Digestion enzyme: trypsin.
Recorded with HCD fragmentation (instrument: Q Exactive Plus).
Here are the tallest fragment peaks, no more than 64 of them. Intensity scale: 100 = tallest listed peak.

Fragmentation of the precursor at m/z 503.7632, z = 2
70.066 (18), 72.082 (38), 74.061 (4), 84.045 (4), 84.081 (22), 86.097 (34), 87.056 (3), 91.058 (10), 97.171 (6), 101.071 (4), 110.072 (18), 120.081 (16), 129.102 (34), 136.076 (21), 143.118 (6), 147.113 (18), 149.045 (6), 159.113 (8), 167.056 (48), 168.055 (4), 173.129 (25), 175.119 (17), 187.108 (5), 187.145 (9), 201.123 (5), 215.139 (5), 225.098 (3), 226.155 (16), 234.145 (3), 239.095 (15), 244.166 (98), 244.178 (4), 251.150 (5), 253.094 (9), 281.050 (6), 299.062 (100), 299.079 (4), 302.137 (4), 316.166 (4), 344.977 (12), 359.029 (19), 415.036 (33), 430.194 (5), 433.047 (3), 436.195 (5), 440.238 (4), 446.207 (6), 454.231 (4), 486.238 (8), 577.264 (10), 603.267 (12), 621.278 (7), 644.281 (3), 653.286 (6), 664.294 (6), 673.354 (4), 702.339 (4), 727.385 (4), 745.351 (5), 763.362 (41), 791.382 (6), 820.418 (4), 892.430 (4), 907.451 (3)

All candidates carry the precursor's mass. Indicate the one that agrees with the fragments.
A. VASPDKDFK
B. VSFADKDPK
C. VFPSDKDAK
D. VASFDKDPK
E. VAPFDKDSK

B, namely VSFADKDPK. b and y ion matches: 3 for A, 8 for B, 3 for C, 5 for D and 4 for E.

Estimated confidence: secure, 99%
Interpreted peaks: y1 = 147.113; y2 = 244.166; y6 = 673.354; y7 = 820.418; y8 = 907.451; y8++ = 454.231; b2 = 187.108; b7 = 763.362; y1-H2O = 129.102; y2-H2O = 226.155; b3-H2O = 316.166; b7-H2O = 745.351; a2 = 159.113; internal ADKD = 430.194; imm(P) = 70.066; imm(V) = 72.082; imm(K-NH3) = 84.081; imm(F) = 120.081